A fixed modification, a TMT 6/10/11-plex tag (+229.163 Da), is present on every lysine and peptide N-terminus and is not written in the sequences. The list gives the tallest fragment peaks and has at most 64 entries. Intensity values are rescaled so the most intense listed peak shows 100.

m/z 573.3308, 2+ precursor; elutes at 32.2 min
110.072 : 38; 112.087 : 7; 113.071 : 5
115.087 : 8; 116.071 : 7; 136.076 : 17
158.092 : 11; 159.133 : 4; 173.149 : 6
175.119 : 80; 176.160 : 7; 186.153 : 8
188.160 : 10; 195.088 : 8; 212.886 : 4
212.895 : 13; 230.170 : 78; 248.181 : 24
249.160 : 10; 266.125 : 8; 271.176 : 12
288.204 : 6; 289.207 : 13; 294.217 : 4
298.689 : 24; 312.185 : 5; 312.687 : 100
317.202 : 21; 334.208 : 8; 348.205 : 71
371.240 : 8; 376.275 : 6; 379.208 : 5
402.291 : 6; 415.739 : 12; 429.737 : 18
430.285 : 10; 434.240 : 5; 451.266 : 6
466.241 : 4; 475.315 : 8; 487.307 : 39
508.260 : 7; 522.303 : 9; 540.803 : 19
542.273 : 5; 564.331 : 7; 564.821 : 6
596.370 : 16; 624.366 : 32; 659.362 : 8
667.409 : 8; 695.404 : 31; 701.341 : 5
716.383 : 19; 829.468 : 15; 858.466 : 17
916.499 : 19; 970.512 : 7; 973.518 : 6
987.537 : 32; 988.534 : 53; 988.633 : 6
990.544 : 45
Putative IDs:
  SLGHAYIR - almost certain
Elemental formula: C49[13C]4H85N14[15N]O13
Error: -7.4 ppm
Explained intensity: 65%
Precursor neutral mass: 1144.647 Da
Order taken from the database: none
Peaks accounted for: [(110.072, "imm H"), (112.087, "imm R-NH3"), (136.076, "imm Y"), (158.092, "y_1-NH3"), (175.119, "y_1"), (195.088, "internal GH"), (230.170, "intact tag"), (266.125, "internal GHA"), (271.176, "y_2-NH3"), (288.204, "y_2"), (289.207, "a_1"), (312.687, "b_4^2+"), (317.202, "b_1"), (348.205, "b_5^2+"), (379.208, "internal LGHA"), (402.291, "a_2"), (429.737, "b_6^2+"), (430.285, "b_2"), (434.240, "y_3-NH3"), (451.266, "y_3"), (487.307, "b_3"), (522.303, "y_4"), (564.331, "prec-H2O^2+"), (564.821, "prec-NH3^2+"), (596.370, "a_4"), (624.366, "b_4"), (659.362, "y_5"), (667.409, "a_5"), (695.404, "b_5"), (716.383, "y_6"), (829.468, "y_7"), (858.466, "b_6")]

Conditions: Sample organism: Equus caballus. Recorded for this sample: strain: Warmblood; material: gluteus medius muscle; mixed groups: myofibrillar myopathy and control horses in one TMT10 set; extract: RIPA buffer protein extract, tryptic peptides. Protease: trypsin. These spectra were measured on Q Exactive HF.